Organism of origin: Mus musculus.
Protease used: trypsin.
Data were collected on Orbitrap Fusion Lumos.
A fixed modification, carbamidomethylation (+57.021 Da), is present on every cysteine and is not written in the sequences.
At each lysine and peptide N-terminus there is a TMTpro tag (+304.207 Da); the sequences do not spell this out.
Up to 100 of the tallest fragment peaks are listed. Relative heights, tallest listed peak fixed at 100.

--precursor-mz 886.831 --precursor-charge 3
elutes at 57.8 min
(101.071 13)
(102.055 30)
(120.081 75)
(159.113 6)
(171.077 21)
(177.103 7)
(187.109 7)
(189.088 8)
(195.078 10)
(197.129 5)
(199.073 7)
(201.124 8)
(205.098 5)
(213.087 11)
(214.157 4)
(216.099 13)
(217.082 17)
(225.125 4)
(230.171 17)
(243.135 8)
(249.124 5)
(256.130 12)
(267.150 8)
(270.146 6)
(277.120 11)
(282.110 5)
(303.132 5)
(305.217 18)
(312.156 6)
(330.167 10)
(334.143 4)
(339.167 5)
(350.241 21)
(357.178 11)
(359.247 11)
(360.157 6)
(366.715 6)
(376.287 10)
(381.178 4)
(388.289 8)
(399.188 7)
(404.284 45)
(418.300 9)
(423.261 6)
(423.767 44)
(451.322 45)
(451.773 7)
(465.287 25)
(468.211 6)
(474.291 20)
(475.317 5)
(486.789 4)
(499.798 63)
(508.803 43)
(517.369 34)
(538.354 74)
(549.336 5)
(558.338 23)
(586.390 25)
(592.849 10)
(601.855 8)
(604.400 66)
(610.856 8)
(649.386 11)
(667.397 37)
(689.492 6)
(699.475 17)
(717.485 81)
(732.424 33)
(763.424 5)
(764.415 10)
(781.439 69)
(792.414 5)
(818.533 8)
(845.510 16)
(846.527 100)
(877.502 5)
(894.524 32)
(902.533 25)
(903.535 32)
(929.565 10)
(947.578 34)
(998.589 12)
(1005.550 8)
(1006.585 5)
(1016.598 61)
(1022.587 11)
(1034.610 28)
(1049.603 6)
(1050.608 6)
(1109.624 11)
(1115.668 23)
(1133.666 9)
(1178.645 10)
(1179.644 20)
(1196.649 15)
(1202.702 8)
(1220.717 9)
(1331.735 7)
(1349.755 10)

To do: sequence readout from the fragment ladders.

Precursor neutral mass is 2657.471 Da (m/z 886.831, charge state 3+).

y ions read from the C-terminal end; the starting point is water plus a proton (19.018):
y1 451.322: +432.304 = K(+304.21)
y2 538.354: +87.032 = S
y3 667.397: +129.043 = E
y4 781.439: +114.042 = N
y5 894.524: +113.085 = L/I
y6 1022.587: +128.063 = Q
y7 1109.624: +87.037 = S
y8 1196.649: +87.025 = S
Difference between MH+ and the last y ion: 1461.83 = an unassigned stretch

The b series goes from the N-terminus, and its starting value is a proton (1.007):
b1 404.284: +403.277 = V with the terminal +304.21
b2 517.369: +113.085 = L/I
b3 604.400: +87.031 = S
b4 717.485: +113.085 = L/I
b5 846.527: +129.042 = E
b6 947.578: +101.051 = T
b7 1034.610: +87.032 = S
b9 1220.717: +186.107 = a gap that fits S + V (order open)
b10 1349.755: +129.038 = E

Between the cleavages of b 1349.755 and y 1196.649, by the precursor mass: 113.08 = L/I

Together the steps give VLSLETS[186.107]ELSSQLNESK, with each open stretch written as its mass. L is written for L/I.

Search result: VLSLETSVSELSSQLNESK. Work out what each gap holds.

186.107 = VS (calculated 186.100)
The peptide's calculated mass is 2657.462 Da.

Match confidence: almost certain
Interpreted peaks: 101.07 imm. Q, 102.06 imm. E, 159.11 int(SV-CO), 171.08 int(TS-H2O), 187.11 int(SV), 189.09 int(TS), 199.07 int(SE-H2O), 201.12 int(LS), 216.10 int(SQ), 217.08 int(SE), 225.13 int(LE-H2O), 243.14 int(LE), 303.13 int(SSQ), 305.22 cleaved tag, 312.16 int(SLE-H2O), 330.17 int(SLE), 339.17 int(LNE-H2O), 357.18 int(LNE), 376.29 a1, 404.28 b1, 451.32 y1, 517.37 b2, 538.35 y2, 586.39 b3-H2O, 604.40 b3, 649.39 y3-H2O, 667.40 y3, 689.49 a4, 699.48 b4-H2O, 717.49 b4, 763.42 y4-H2O, 764.42 y4-NH3, 781.44 y4, 818.53 a5, 846.53 b5, 877.50 y5-NH3, 894.52 y5, 929.57 b6-H2O, 947.58 b6, 1005.55 y6-NH3, 1016.60 b7-H2O, 1022.59 y6, 1034.61 b7, 1109.62 y7, 1115.67 b8-H2O, 1178.65 y8-H2O, 1196.65 y8, 1202.70 b9-H2O, 1220.72 b9, 1331.74 b10-H2O, 1349.76 b10